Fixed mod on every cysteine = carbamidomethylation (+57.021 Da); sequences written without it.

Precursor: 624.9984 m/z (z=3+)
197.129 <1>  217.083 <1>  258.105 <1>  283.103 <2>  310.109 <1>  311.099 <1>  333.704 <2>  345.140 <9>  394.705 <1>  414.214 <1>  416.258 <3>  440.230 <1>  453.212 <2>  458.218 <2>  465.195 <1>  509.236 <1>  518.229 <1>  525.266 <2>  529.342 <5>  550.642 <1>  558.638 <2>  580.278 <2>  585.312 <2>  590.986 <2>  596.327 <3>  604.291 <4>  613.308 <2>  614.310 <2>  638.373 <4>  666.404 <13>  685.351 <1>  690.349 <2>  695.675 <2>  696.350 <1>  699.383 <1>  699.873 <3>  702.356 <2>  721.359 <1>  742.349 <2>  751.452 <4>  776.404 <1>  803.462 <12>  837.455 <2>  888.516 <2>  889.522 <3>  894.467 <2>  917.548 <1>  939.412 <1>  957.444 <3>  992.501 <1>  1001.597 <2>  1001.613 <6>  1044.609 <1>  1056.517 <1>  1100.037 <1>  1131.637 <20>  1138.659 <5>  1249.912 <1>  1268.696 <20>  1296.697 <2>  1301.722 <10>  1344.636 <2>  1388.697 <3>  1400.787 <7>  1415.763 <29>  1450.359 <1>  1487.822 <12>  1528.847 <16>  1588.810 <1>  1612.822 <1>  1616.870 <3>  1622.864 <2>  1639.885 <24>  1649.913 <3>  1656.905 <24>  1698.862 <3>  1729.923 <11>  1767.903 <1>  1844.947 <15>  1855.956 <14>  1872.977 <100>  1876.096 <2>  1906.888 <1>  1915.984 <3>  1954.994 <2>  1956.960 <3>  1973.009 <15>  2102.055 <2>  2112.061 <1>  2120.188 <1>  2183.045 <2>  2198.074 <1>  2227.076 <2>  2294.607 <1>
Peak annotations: 416.258 is y3 +QIR; 529.342 is y4 +L; 666.404 is y5 +H; 333.704 is y5++; 803.462 is y6 +H; 1044.609 is y8 +QI; 1131.637 is y9 +S; 1268.696 is y10 +H; 1415.763 is y11 +F; 1528.847 is y12 +L; 1656.905 is y13 +Q; 217.083 is b2 +SE; 345.140 is b3 +Q; 458.218 is b4 +L; 742.349 is b6 +FH; 957.444 is b8 +SQ; 604.291 is b10++ +IH; 1344.636 is b11 +H; 1698.862 is b14 +LQI; 699.383 is y11-H2O++; 699.873 is y11-NH3++; 1639.885 is y13-NH3; 1872.977 is precursor
Possible peptides:
#1 SEQLFHSQIHHLQIR (confidence 0.99)
Mods: none; Matched intensity: 60%; Cleavages seen: 12 of 14; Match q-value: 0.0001; From protein: UDP-N-acetylglucosamine transferase subunit ALG13 (Alg13, Q9D8C3); Position in protein: 242-256; Protein's organism: Mus musculus; Measured neutral mass: 1871.973 Da; Residues whose order the peaks leave open: S1-E2, Q13-I14

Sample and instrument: The sample was sourced from Mus musculus. Recorded for this sample: treatment: proximity-dependent biotinylation of Lima1 interactors; extract: anti-biotin antibody enrichment of biotinylated peptides. Enzymatic digestion was performed using trypsin. Tandem mass spectra were obtained on timsTOF Pro. Processing: isotope clusters collapsed and converted to charge 1; other peaks left as measured.